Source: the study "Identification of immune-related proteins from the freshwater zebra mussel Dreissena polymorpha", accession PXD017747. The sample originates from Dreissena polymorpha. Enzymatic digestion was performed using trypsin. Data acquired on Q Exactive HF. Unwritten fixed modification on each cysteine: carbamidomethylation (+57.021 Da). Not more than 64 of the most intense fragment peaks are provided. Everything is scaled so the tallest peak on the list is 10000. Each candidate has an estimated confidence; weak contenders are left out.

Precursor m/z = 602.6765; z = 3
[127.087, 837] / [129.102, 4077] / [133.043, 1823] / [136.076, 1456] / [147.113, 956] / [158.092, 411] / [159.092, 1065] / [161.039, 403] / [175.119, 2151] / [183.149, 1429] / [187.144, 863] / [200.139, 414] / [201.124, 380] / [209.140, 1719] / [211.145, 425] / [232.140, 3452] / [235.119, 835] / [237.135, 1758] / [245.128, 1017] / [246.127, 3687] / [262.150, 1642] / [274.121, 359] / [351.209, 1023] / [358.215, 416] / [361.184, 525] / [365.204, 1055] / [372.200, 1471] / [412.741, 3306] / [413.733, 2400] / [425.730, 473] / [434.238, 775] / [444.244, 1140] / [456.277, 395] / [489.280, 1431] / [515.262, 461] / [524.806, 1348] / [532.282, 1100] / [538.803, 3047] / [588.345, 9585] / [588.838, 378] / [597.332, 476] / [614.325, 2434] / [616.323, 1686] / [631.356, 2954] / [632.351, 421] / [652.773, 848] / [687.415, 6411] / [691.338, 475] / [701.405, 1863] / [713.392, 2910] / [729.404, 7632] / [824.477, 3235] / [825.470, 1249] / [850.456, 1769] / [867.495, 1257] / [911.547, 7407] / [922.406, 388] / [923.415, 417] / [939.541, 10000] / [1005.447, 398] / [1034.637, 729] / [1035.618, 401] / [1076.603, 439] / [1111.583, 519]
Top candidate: TNRPFLPIHVVK[+43.0058]EGR, 90%
Mods: carbamylation on K12
Mass error: +0.9 ppm
Explained intensity: 62%
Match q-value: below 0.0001
Residues the ladder does not order: T1-R3, P4-F5
Matched peaks: 158.09 y1-NH3; 175.12 y1; 183.15 internal LP-CO; 209.14 internal HV-CO; 211.15 internal LP; 232.14 y2; 237.14 internal HV; 245.13 internal PF; 358.22 internal PFL; 361.18 y3; 365.20 b6++; 372.20 b3; 413.73 b7++; 425.73 y7-NH3++; 434.24 y7++; 515.26 y4-NH3; 532.28 y4; 538.80 b9++; 588.35 b10++; 614.33 y5-NH3; 616.32 b5; 631.36 y5; 701.41 a6; 713.39 y6-NH3; 729.40 b6; 850.46 y7-NH3; 911.55 a8; 939.54 b8; 1076.60 b9